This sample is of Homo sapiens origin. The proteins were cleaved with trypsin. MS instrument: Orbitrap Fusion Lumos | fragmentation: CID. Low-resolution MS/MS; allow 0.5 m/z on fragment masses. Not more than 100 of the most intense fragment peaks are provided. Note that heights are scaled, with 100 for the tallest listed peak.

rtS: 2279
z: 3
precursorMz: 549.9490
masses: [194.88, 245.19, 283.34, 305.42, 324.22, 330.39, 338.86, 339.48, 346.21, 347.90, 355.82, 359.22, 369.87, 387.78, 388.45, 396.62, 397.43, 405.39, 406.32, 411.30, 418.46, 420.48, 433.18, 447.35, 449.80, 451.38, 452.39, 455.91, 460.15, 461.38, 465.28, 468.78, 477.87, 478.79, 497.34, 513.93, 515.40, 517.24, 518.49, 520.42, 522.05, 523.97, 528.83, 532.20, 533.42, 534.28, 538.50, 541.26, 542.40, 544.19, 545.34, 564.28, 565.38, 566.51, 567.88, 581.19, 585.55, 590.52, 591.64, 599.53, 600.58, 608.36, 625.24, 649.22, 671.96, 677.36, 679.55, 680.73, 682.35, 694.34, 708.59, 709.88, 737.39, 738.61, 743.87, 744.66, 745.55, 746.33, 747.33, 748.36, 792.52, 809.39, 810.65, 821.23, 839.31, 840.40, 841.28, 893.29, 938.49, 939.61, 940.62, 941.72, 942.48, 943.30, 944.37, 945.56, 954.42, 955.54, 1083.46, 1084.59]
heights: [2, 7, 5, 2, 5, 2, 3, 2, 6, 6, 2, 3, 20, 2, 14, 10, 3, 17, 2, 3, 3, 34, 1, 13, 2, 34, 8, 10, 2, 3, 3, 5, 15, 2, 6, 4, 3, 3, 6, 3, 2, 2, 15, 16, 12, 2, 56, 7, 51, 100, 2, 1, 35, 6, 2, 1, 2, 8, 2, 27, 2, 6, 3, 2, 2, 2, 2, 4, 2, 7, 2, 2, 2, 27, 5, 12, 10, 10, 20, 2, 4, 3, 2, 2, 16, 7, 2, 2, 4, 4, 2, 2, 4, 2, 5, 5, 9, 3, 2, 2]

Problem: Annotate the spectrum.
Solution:
451.38,y(1)
565.38,y(2)
694.34,y(3)
809.39,y(4)
405.39,y(4)^2+
455.91,y(5)^2+
465.28,b(1)
625.24,b(2)
369.87,b(3)^2+
839.31,b(4)
420.48,b(4)^2+
954.42,b(5)
477.87,b(5)^2+
1083.46,b(6)
542.40,b(6)^2+
599.53,b(7)^2+
677.36,y(3)-NH3
544.19,p-H2O^3+
452.39,y(1) isotope
566.51,y(2) isotope
840.40,b(4) isotope
955.54,b(5) isotope

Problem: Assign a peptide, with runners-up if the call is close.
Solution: [+304.2071]-C[+57.0215]C[+57.0215]LTDENK[+304.2071], probability 99%